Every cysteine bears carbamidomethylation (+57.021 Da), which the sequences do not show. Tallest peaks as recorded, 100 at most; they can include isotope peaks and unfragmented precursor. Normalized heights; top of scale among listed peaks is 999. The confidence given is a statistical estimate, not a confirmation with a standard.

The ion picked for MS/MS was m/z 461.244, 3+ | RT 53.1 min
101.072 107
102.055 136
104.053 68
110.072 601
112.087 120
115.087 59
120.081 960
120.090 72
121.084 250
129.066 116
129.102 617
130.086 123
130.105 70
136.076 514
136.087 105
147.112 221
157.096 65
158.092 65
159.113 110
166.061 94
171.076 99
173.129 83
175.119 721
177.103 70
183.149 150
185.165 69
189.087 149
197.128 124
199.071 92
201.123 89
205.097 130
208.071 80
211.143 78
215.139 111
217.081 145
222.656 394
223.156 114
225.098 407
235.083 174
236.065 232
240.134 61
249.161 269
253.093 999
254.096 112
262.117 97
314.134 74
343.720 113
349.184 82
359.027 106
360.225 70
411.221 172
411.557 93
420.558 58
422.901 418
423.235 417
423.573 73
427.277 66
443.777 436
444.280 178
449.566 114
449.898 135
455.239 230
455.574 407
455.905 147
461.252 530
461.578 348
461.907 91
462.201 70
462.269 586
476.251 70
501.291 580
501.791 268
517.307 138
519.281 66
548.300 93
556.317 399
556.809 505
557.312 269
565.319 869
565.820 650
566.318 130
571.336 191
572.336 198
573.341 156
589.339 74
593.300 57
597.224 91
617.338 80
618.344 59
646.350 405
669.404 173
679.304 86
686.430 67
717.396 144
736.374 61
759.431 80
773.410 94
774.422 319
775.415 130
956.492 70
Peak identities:
- b2, 253.093
- y9^2, 565.319
- y1, 175.119
- y9^2 iso1, 565.820
- immonium H, 110.072
- y8^2, 501.291
- y9-NH3^2, 556.809
- y7^2, 443.777
- y10^3, 422.901
- y10^3 iso1, 423.235
- a2, 225.098
- y4-NH3, 556.317
- y3^2, 222.656
- y9-NH3^2 iso1, 557.312
- y8^2 iso1, 501.791
- p-H2O^3, 455.239
- y7^2 iso1, 444.280
- b2-H2O, 235.083
- y5-NH3, 669.404
- int(DT-CO), 189.087
- int(DT), 217.081
- immonium E, 102.055
- y9^2 iso2, 566.318
- immonium R-NH3, 112.087
- y3^2 iso1, 223.156
- y5^2, 343.720
- b2 iso1, 254.096
- immonium Q, 101.072
- int(DT-H2O), 199.071
- b5, 597.224
- int(TV), 201.123
- int(TV-CO), 173.129
- y10^3 iso2, 423.573
- y5, 686.430
- y3-NH3, 427.277
- y1-NH3, 158.092
Assignment: DHQDTVLEIRR 99%
Mods: none
Formula: C57H96N20O20
Monoisotopic mass: 1380.7110 Da
Intensity explained: 49%
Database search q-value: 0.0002
Organism: Mus musculus
Order not fixed by the main ion series: L7-E8, I9-R10

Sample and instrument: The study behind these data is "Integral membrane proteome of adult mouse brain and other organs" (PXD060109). This one is from Mus musculus. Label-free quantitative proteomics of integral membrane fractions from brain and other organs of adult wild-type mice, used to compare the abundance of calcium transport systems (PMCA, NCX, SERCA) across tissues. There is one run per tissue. Experimental condition: genotype: wild type; material: kidney; extract: integral membrane fraction (carbonate-extracted); time: adult. The digesting enzyme was trypsin.